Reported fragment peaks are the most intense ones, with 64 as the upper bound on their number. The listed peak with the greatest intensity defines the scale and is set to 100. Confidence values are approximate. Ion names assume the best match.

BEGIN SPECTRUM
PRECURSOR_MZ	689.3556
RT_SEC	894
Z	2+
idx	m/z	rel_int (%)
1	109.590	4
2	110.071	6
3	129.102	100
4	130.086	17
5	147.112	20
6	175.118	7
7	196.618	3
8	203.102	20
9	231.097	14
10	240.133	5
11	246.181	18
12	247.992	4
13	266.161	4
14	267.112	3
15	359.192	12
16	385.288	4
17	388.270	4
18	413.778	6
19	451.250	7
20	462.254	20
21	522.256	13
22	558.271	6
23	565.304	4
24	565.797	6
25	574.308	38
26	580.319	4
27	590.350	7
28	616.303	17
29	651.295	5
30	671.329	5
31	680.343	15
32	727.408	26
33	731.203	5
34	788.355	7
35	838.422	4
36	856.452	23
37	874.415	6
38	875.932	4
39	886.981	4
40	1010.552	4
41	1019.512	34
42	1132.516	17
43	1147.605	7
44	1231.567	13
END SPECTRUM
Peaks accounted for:
147.112: y1
246.181: y2
462.254: y4
590.350: y5
727.408: y6
856.452: y7
1019.512: y8
1147.605: y9
574.308: y9^2
231.097: b2
359.192: b3
522.256: b4
651.295: b5
788.355: b6
1132.516: b9
616.303: b10^2
129.102: y1-H2O
130.086: y1-NH3
565.304: y9-H2O^2
565.797: y9-NH3^2
203.102: a2
680.343: parent-H2O^2
266.161: internal HK
110.071: immonium H
Sequence: TEKYEHKSEVK (confident)
Mods: none
Formula: C60H96N16O21
Error: +2.2 ppm
Share of listed intensity explained: 82%
Order taken from the database: T1-E2, S8-E9

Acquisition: Sample source (organism): Homo sapiens. The sample: material: cell line; strain: OVCA433. The digesting enzyme was trypsin. Fragmentation mode: HCD.